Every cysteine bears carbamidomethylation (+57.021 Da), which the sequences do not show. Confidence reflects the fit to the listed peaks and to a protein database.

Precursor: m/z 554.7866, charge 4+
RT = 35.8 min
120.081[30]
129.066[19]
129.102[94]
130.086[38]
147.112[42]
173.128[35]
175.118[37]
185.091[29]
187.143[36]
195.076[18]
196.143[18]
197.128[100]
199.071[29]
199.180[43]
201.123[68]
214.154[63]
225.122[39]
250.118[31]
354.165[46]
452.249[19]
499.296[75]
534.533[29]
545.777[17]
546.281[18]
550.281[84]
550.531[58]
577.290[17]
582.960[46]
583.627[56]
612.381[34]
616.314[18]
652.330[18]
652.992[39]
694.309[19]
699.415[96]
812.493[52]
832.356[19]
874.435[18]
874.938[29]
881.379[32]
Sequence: QIEVAEKEM[+15.9949]NSELSLSHKK (0.90)
Modified residues: oxidation on M9; Calculated monoisotopic mass: 2215.1154 Da; Mass error: +0.8 ppm; Cleavages seen: 6 of 18; Neutral mass: 2215.117 Da
Ions assigned: 129.102 y(1)-H2O, 130.086 y(1)-NH3, 147.112 y(1), 173.128 internal-LS-CO, 201.123 internal-LS, 214.154 a(2), 225.122 b(2)-NH3, 354.165 b(3)-NH3, 452.249 b(4)-H2O, 499.296 y(4), 550.281 precursor-H2O++++, 550.531 precursor-NH3++++, 582.960 y(15)+++, 612.381 y(5), 652.330 b(6)-H2O, 694.309 b(12)-NH3++, 699.415 y(6), 812.493 y(7)

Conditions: Species sampled: Homo sapiens. Proteolytic enzyme: trypsin. Fragmentation | HCD.